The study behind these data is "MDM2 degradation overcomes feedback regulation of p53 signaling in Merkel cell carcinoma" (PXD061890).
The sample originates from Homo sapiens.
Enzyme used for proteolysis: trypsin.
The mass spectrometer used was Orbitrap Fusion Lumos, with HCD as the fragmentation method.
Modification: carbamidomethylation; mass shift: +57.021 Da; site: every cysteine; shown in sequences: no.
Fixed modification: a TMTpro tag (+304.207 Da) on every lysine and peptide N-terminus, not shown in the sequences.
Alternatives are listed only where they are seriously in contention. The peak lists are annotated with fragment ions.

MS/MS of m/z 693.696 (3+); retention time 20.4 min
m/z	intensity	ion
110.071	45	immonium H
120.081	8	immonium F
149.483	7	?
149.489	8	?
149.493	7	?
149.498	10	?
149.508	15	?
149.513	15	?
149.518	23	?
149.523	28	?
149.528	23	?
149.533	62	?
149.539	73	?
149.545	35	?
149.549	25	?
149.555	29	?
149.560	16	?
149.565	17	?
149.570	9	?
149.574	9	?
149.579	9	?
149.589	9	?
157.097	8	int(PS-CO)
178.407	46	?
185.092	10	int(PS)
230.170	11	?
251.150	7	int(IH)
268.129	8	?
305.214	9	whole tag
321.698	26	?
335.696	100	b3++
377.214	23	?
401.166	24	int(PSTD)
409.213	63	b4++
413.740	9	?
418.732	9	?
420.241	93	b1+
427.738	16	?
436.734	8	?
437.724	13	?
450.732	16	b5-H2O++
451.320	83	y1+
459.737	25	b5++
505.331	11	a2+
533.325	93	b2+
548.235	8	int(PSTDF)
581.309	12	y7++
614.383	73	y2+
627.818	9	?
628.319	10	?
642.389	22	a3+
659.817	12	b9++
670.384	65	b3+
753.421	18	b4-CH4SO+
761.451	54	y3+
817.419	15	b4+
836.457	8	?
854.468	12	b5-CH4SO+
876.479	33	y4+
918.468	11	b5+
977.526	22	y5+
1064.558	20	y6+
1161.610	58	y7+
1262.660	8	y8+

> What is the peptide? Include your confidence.
DIHM[+15.9949]TPSTDFYK
Match confidence: 0.99

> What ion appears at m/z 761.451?
m/z 761.451 represents y3+, namely the last 3 residues (FYK), charge 1+.

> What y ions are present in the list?
y1, y2, y3, y4, y5, y6, y7 and y8.